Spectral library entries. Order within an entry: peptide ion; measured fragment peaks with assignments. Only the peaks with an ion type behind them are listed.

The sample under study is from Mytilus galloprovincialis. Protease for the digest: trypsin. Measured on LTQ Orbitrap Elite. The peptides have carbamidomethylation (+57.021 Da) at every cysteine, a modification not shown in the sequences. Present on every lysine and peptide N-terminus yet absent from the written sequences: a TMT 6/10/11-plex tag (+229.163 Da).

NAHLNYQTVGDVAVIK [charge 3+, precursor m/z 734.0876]
101.070=8 <immonium Q>;
110.071=14 <immonium H>;
136.076=20 <immonium Y>;
143.118=3 <int VA-CO>;
171.113=2 <int VA>;
215.102=2 <int DV>;
228.134=5 <int LN>;
230.113=2 <int QT>;
230.170=62 <tag ion>;
250.119=6 <int NY-CO>;
272.124=9 <int VGD>;
278.113=3 <int NY>;
292.129=4 <int YQ>;
343.161=9 <int GDVA>;
344.213=13 <b1+>;
373.170=2 <int TVGD>;
376.276=59 <y1+>;
387.254=7 <a2+>;
415.250=41 <b2+>;
489.359=39 <y2+>;
524.313=35 <a3+>;
527.268=4 <b7-NH3++>;
552.309=100 <b3+>;
588.428=23 <y3+>;
659.465=26 <y4+>;
665.394=34 <b4+>;
758.535=12 <y5+>;
779.436=79 <b5+>;
856.531=2 <y6-NH3+>;
930.583=14 <y7+>;
942.501=26 <b6+>;
1029.651=4 <y8+>;
1042.557=6 <a7+>;
1070.556=7 <b7+>;
1153.594=12 <b8-H2O+>
ID confidence: 99%